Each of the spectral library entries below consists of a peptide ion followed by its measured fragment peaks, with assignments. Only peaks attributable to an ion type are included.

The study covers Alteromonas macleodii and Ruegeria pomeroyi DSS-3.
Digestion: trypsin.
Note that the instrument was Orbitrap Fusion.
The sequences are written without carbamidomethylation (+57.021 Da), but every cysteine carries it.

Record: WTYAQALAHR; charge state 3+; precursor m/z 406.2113
158.092(17) y1-NH3
159.091(62) imm. W
175.119(100) y1
248.655(3) y4^2+
295.149(3) y2-NH3
312.178(15) y2
339.686(5) y6-NH3^2+
366.188(4) y3-NH3
383.214(53) y3
433.185(4) b3-H2O
496.297(34) y4
506.770(33) y9-H2O^2+
567.335(37) y5
678.370(6) y6-NH3
695.385(15) y6
766.428(18) y7
Chance of being right: 99%

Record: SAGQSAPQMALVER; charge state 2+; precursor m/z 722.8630
158.092(3) y1-NH3
159.076(19) b2
175.119(13) y1
186.087(10) int. GQ
198.088(3) b3-H2O
198.124(1) int. PQ-CO
216.098(6) b3
226.119(8) int. PQ
255.108(5) int. GQS-H2O
257.124(5) int. AGQ
273.119(5) int. GQS
287.135(1) y2-NH3
304.161(6) y2
326.145(6) b4-H2O
327.129(2) b4-NH3
344.158(5) b4
403.231(7) y3
413.180(3) b5-H2O
428.196(5) int. APQM
431.189(1) b5
472.255(10) y8^2+
484.215(5) b6-H2O
502.226(1) b6
516.314(5) y4
541.284(3) int. PQMAL
587.350(6) y5
718.393(8) y6
846.450(4) y7
926.480(4) y8-NH3
943.501(100) y8
1014.538(20) y9
1101.569(33) y10
1286.656(3) y12
Chance of being right: 99%